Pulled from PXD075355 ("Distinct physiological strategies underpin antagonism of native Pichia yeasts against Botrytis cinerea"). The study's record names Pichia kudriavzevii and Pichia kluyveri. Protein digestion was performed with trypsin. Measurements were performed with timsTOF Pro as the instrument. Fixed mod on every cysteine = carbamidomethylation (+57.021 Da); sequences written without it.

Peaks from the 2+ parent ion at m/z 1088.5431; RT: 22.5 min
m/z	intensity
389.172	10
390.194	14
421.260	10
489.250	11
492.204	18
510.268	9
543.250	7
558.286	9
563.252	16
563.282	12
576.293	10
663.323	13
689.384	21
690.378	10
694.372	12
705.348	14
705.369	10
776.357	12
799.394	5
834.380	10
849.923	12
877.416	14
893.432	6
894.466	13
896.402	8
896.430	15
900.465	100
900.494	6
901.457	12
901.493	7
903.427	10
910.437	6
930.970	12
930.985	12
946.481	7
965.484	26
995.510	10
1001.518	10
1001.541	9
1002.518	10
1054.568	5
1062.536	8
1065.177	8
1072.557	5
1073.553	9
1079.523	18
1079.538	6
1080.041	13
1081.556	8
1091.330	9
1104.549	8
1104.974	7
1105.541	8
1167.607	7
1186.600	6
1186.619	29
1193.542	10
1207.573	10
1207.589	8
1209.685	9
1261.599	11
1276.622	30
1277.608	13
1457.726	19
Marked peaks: y3 (421.26), y6 (689.38), b8 (776.36), b9 (877.42), y8 (900.47), y18 2+ (930.97), y9 (1001.52), y9 13C (1002.52), y10 (1072.56), prec-H2O 2+ (1079.54), prec-NH3 2+ (1080.04), b11 (1104.55), y11 (1186.60), b13 (1276.62), y14 (1457.73)
ID: DTVFQAGGTLNATPNPGNFVR (prob. 99%)
Modifications: none
Molecular formula: C95H146N28O31
Calculated monoisotopic mass: 2175.0709 Da
Error: +0.4 ppm
Intensity explained: 34%
Bonds covered: 10 of 20
Neutral mass: 2175.072 Da